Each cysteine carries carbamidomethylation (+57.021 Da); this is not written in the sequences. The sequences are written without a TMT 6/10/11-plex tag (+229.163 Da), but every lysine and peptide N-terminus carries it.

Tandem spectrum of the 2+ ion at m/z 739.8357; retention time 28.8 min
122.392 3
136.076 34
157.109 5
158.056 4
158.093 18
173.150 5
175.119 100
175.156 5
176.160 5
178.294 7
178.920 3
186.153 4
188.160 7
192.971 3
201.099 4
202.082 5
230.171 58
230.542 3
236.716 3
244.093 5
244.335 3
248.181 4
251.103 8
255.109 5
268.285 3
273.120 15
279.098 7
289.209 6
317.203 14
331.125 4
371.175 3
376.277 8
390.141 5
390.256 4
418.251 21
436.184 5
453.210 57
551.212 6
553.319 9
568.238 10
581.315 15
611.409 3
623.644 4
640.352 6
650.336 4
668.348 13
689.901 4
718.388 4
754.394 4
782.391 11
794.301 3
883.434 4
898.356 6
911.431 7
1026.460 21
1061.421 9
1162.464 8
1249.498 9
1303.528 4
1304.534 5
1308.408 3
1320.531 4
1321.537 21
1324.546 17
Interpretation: STYSNEDYDR
Probability: 0.99
Formula: C59[13C]4H92N15[15N]O25 | Mass error: +3.0 ppm | Backbone bonds with an ion: 8 of 9 | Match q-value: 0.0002 | From protein: Neurabin-2 (Ppp1r9b, Q6R891) | Residues: 460-469
Peaks accounted for: 136.076 -> immonium Y, 157.109 -> y1-18, 158.093 -> y1-17, 175.119 -> y1, 202.082 -> internal-SN, 230.171 -> tag ion, 244.093 -> internal-NE, 251.103 -> internal-YS, 273.120 -> y2-17, 279.098 -> internal-DY, 289.209 -> a1, 317.203 -> b1, 331.125 -> internal-SNE, 390.256 -> a2, 418.251 -> b2, 436.184 -> y3-17, 453.210 -> y3, 551.212 -> y4-17, 553.319 -> a3, 568.238 -> y4, 581.315 -> b3, 640.352 -> a4, 650.336 -> b4-18, 668.348 -> b4, 754.394 -> a5, 782.391 -> b5, 794.301 -> y6-17, 883.434 -> a6, 898.356 -> y7, 911.431 -> b6, 1026.460 -> b7, 1061.421 -> y8, 1162.464 -> y9

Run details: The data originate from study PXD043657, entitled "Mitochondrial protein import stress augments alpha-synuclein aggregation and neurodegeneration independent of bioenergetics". Species of origin: Mus musculus. The peptides result from digestion with trypsin. What were the spectra measured on? Orbitrap Fusion Lumos.